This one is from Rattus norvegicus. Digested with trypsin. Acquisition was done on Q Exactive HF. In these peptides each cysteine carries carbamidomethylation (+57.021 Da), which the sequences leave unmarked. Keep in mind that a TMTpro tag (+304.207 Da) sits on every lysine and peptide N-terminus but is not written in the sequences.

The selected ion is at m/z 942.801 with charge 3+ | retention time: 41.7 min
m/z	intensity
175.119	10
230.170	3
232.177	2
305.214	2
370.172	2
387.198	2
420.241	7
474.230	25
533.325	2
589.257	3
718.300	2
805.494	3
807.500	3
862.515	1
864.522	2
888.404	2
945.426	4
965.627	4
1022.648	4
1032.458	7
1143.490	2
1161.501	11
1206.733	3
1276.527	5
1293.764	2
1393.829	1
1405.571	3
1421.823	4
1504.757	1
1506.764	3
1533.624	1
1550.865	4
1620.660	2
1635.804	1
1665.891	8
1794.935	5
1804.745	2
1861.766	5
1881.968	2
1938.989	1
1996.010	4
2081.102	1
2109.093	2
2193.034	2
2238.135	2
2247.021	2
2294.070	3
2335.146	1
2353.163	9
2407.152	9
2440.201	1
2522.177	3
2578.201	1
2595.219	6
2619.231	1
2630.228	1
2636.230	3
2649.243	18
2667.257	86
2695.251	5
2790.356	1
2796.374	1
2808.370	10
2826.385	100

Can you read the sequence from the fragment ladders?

Taking the precursor at m/z 942.801 with its charge of 3+, we get a neutral mass of 2825.381 Da.

y series, C-terminal residue first, counted from water plus a proton (19.018):
y1 175.119: +156.101 = R
y3 387.198: +212.079 = a gap that could be D + P
y4 474.230: +87.032 = S
y5 589.257: +115.027 = D
y6 718.300: +129.043 = E
y8 888.404: +170.104 = a gap that could be A + V, or G + L/I
y9 945.426: +57.022 = G
y10 1032.458: +87.032 = S
y11 1161.501: +129.043 = E
y12 1276.527: +115.026 = D
y13 1405.571: +129.044 = E
y14 1533.624: +128.053 = Q
y15 1620.660: +87.036 = S
y17 1804.745: +184.085 = a gap that could be P + S
y18 1861.766: +57.021 = G
y19 2294.070: +432.304 = K(+304.21)
y20 2407.152: +113.082 = L/I
What remains between the final y ion and the whole peptide (MH+)? 419.24 = D with the terminal +304.21

The b-ion series, read from the N-terminus, with a start of 1.007 (one proton):
b1 420.241: +419.234 = D with the terminal +304.21
b2 533.325: +113.084 = L/I
b3 965.627: +432.302 = K(+304.21)
b4 1022.648: +57.021 = G
b6 1206.733: +184.085 = a gap that could be P + S
b7 1293.764: +87.031 = S
b8 1421.823: +128.059 = Q
b9 1550.865: +129.042 = E
b10 1665.891: +115.026 = D
b11 1794.935: +129.044 = E
b12 1881.968: +87.033 = S
b13 1938.989: +57.021 = G
b14 1996.010: +57.021 = G
b15 2109.093: +113.083 = L/I
b16 2238.135: +129.042 = E
b17 2353.163: +115.028 = D
b18 2440.201: +87.038 = S
From the final b ion to the full peptide (MH+, water subtracted): 368.18 = a stretch of undetermined residues

So far the sequence reads DLKG<184.085>SQEDESGGLEDS<212.079>R, with masses in place of the unread parts. Each L may be isoleucine.

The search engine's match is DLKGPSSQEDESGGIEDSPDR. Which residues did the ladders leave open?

PS accounts for the 184.085 gap (calc. 184.085).
PD accounts for the 212.079 gap (calc. 212.080).
Its calculated mass is 2825.381 Da, and the precursor gives 2825.381.

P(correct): 99%
Ion assignments: 175.119 -> y1; 305.214 -> tag ion; 370.172 -> y3-NH3; 387.198 -> y3; 420.241 -> b1; 474.230 -> y4; 533.325 -> b2; 589.257 -> y5; 718.300 -> y6; 888.404 -> y8; 945.426 -> y9; 965.627 -> b3; 1022.648 -> b4; 1032.458 -> y10; 1143.490 -> y11-H2O; 1161.501 -> y11; 1206.733 -> b6; 1276.527 -> y12; 1293.764 -> b7; 1393.829 -> a8; 1405.571 -> y13; 1421.823 -> b8; 1533.624 -> y14; 1550.865 -> b9; 1620.660 -> y15; 1665.891 -> b10; 1794.935 -> b11; 1804.745 -> y17; 1861.766 -> y18; 1881.968 -> b12; 1938.989 -> b13; 1996.010 -> b14; 2081.102 -> a15; 2109.093 -> b15; 2238.135 -> b16; 2294.070 -> y19; 2335.146 -> b17-H2O; 2353.163 -> b17; 2407.152 -> y20; 2440.201 -> b18; 2826.385 -> precursor